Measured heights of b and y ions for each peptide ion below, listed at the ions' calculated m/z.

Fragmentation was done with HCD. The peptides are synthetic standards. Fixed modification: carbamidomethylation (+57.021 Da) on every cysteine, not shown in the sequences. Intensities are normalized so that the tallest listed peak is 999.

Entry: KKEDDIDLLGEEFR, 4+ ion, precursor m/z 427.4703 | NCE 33
129.102|266 (b2++)
161.597|11 (y2++)
175.119|497 (y1)
226.119|10 (y3++)
257.197|38 (b2)
282.140|5 (b7+++)
290.640|8 (y4++)
308.650|48 (b5++)
319.151|10 (y5++)
322.187|706 (y2)
365.193|62 (b6++)
375.693|11 (y6++)
386.240|21 (b3)
422.706|581 (b7++)
432.235|5 (y7++)
451.230|564 (y3)
479.248|171 (b8++)
501.267|41 (b4)
535.790|7 (b9++)
564.301|6 (b10++)
580.273|177 (y4)
616.294|119 (b5)
637.294|999 (y5)
729.378|119 (b6)
750.378|28 (y6)
844.405|458 (b7)
957.489|70 (b8)

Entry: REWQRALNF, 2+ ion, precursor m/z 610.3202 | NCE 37
166.086|486 (y1)
280.129|393 (y2)
286.151|388 (b2)
300.648|239 (b4++)
378.699|939 (b5++)
414.217|255 (b6++)
470.759|378 (b7++)
472.230|511 (b3)
527.781|693 (b8++)
600.289|515 (b4)
620.352|151 (y5)
748.410|279 (y6)
934.489|999 (y7)
1063.532|706 (y8)

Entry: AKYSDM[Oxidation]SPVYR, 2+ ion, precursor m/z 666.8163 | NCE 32
175.119|244 (y1)
200.139|999 (b2)
338.182|122 (y2)
363.203|484 (b3)
384.689|13 (y6++)
437.251|20 (y3)
442.203|18 (y7++)
450.235|65 (b4)
485.719|12 (y8++)
534.303|378 (y4)
565.262|141 (b5)
567.250|97 (y9++)
621.336|349 (y5)
631.298|328 (y10++)
712.297|16 (b6)
768.371|411 (y6)
799.329|22 (b7)
883.398|260 (y7)
970.430|821 (y8)
995.450|26 (b9)
1133.493|968 (y9)
1158.514|14 (b10)

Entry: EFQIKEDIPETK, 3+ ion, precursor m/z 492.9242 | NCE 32
147.113|67 (y1)
237.632|385 (y4++)
248.160|461 (y2)
277.118|23 (b2)
377.203|69 (y3)
405.177|22 (b3)
474.256|999 (y4)
480.256|163 (y8++)
518.261|8 (b4)
536.798|61 (y9++)
587.340|88 (y5)
600.827|21 (y10++)
646.356|4 (b5)
674.361|22 (y11++)
702.367|63 (y6)
831.409|111 (y7)
890.425|55 (b7)
959.504|45 (y8)
1003.509|7 (b8)
1072.589|6 (y9)

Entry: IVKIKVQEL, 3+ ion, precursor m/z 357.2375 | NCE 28
132.102|999 (y1)
213.160|494 (b2)
261.145|23 (y2)
341.255|229 (b3)
389.203|39 (y3)
405.284|32 (b7++)
429.276|91 (y7++)
454.339|131 (b4)
469.805|74 (b8++)
616.366|103 (y5)
729.451|204 (y6)
857.545|29 (y7)

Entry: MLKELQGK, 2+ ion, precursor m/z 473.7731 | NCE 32
147.113|85 (y1)
204.134|290 (y2)
245.132|206 (b2)
332.193|172 (y3)
351.711|483 (y6++)
373.227|28 (b3)
408.253|352 (y7++)
445.277|299 (y4)
502.269|98 (b4)
574.320|621 (y5)
615.353|40 (b5)
702.414|999 (y6)
743.412|24 (b6)
800.433|10 (b7)
815.499|298 (y7)